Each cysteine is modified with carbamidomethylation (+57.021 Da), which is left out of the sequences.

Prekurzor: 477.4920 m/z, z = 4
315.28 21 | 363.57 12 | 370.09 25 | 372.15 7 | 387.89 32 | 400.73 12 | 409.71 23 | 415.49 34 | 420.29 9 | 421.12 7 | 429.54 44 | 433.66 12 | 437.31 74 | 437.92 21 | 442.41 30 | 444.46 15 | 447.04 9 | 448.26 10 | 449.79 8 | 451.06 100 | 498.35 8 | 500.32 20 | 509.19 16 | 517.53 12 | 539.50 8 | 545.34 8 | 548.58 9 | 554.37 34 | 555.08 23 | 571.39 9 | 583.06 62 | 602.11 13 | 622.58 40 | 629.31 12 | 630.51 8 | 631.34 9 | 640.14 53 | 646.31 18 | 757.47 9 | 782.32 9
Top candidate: DRNNENGYAVSVGRIRS (confidence 90%)
Modified residues: none | Calculated monoisotopic mass: 1905.9405 Da | Backbone bonds with an ion: 6 of 16 | Measured neutral mass: 1905.939 Da
Matched peaks: 315.28: b_5²⁺, 370.09: y_10³⁺, 372.15: b_6²⁺, 387.89: y_7²⁺, 400.73: b_7²⁺, 437.31: y_8²⁺, 500.32: b_4, 545.34: y_10-H2O²⁺, 554.37: y_10²⁺, 571.39: y_5-NH3, 583.06: y_11²⁺, 629.31: b_5, 640.14: y_12²⁺, 757.47: y_7-NH3, 782.32: b_7-H2O

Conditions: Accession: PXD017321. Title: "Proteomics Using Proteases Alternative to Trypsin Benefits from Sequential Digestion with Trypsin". Source organism: Schizosaccharomyces pombe OY26. Data were collected with CID fragmentation on LTQ Orbitrap Elite. Low-resolution MS/MS; allow 0.5 m/z on fragment masses.